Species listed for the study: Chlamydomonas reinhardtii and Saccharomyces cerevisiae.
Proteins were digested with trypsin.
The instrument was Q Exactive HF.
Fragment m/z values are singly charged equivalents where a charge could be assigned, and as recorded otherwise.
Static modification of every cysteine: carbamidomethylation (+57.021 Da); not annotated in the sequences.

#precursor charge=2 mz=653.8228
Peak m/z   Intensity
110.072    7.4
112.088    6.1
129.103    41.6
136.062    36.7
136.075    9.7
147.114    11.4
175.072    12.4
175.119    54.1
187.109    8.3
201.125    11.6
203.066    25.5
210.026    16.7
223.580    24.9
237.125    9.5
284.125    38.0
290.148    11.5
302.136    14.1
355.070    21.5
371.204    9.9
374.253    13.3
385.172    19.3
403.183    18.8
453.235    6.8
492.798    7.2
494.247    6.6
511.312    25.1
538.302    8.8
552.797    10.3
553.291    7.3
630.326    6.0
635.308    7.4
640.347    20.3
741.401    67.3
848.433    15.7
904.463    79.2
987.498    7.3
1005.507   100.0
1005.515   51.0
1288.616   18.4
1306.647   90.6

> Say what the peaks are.
175.119 y1; 374.253 y3; 511.312 y4; 640.347 y5; 741.401 y6; 371.204 y6 2+; 904.463 y7; 1005.515 y8; 552.797 y9 2+; 203.066 b2; 302.136 b3; 403.183 b4; 987.498 y8-H2O; 284.125 b3-H2O; 385.172 b4-H2O; 175.072 a2; 1306.647 precursor; 187.109 int. SV; 201.125 int. VT; 110.072 H immonium; 112.088 R-NH3 immonium; 136.075 Y immonium

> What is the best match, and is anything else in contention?
#1 DSVTYTEHAKR (near certain, 99%)

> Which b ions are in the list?
b2, b3 and b4.

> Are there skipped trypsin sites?
The peptide has 1, after K10.

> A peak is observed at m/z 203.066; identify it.
m/z 203.066 is labelled b2, which refers to the first 2 residues (DS), charge 1+.